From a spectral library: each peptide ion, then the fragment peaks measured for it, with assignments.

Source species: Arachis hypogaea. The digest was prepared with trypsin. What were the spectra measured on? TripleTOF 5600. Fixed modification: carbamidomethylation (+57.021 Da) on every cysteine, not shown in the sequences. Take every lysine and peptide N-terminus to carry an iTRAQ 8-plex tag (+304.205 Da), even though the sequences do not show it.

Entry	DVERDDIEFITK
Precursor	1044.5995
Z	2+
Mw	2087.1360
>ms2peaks
138.0549(33)
141.0970(48)
143.1037(33)
145.1062(19)
159.1011(19)
163.1023(25)
168.0671(19)
186.0757(24)
201.1765(52)
203.1810(24)
219.1954(74)
221.1947(19)
305.2116(47) [tag ion]
315.1512(19)
322.2342(23)
362.2322(26)
386.1888(36)
420.2177(48)
420.2363(62) [b1]
442.2471(19)
451.3136(100) [y1]
463.2795(23)
508.3369(20)
519.3087(76) [b2]
535.2390(19)
552.3668(48) [y2]
628.3634(23)
648.3573(42) [b3]
666.3981(24)
699.3734(25)
700.4161(26)
731.3994(25)
741.4159(22)
766.2889(19)
812.5090(36) [y4]
836.4061(24)
855.4819(19)
860.4336(57)
883.4659(19)
903.4626(19)
931.4424(47)
931.5032(66)
933.9686(33)
934.4765(57)
935.9948(30)
1000.4659(38)
1016.5550(28)
1017.5359(43)
1034.4589(47)
1034.5249(43) [b6]
1035.5490(38)
1169.6256(19)
1259.5975(21) [b8-NH3]
1265.5740(21)
1276.6064(47)
1276.6763(33)
1334.7372(28)
1365.7303(23)
1374.6678(23)
1375.7081(21)
1423.6984(28) [b9]
1423.7054(19)
1536.7957(23) [b10]
1668.9143(48) [y11]
END
Posterior probability: 0.99

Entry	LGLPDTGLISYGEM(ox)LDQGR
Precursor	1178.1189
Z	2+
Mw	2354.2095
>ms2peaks
141.0970(1)
143.0983(2)
145.1046(2)
147.1093(1)
201.1802(3)
219.1928(2)
221.1922(2)
305.2083(3) [tag ion]
360.1963(13) [y3]
360.2197(1)
390.2907(2)
404.2777(1)
417.2919(2)
418.2920(12) [b1]
451.3131(1)
475.2314(1) [y4]
475.3185(12) [b2]
476.2978(1)
560.3997(7) [a3]
560.4276(2)
587.4030(1)
588.2987(1) [y5]
588.3665(4)
588.3970(16) [b3]
589.4124(2)
645.4088(1)
800.4404(1)
800.4924(5) [b5]
901.5491(1)
1020.4706(1) [y9-CH4SO]
1071.6268(2) [b8]
1107.5162(2)
1145.6154(1)
1146.0592(3)
1146.0889(10)
1146.1208(18)
1146.6641(1)
1169.1259(2) [precursor-H2O^2]
1169.5889(2) [precursor-NH3^2]
1171.5294(1)
1184.6646(1)
1184.7177(2) [b9]
1184.7460(1)
1434.8076(1) [b11]
1491.6932(3)
1491.7279(1) [y14-CH4SO]
1492.8082(1)
2355.1958(100) [precursor]
END
Posterior probability: 0.99